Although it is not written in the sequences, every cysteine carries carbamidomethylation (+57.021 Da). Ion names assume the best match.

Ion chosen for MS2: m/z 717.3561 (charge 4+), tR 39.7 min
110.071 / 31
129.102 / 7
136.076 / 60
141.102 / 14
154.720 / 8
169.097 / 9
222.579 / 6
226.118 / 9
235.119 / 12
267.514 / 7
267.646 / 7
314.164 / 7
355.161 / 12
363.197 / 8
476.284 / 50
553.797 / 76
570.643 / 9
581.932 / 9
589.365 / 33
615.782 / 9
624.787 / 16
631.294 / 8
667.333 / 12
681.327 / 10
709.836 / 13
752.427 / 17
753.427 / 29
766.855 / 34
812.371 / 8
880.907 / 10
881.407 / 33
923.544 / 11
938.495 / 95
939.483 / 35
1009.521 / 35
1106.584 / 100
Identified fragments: y3 (363.197) | y4 (476.284) | y5 (589.365) | y6 (752.427) | y8 (938.495) | y9 (1009.521) | y10 (1106.584) | y10++ (553.797) | b2 (235.119) | b11++ (624.787) | b12++ (681.327) | b13++ (709.836) | b14++ (766.855) | b16++ (880.907) | b3-H2O (314.164) | b11-H2O++ (615.782) | internal-PA-CO (141.102) | internal-PA (169.097) | internal-PAG (226.118) | internal-PAGE (355.161) | H immonium (110.071) | Y immonium (136.076)
Likeliest peptide: HPPKDWGDVDTLGNLDPAGEYIISTR, 90%
Molecular formula: C127H192N34O42
Error: +0.7 ppm
Bond coverage: 12 of 25
Precursor neutral mass: 2865.395 Da

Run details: Species of origin: Periplaneta americana. Conditions of this sample: material: brain tissue; treatment: commercial pesticide (Laxman Rekha). Protease for the digest: trypsin. Instrument and fragmentation method: Q Exactive, HCD.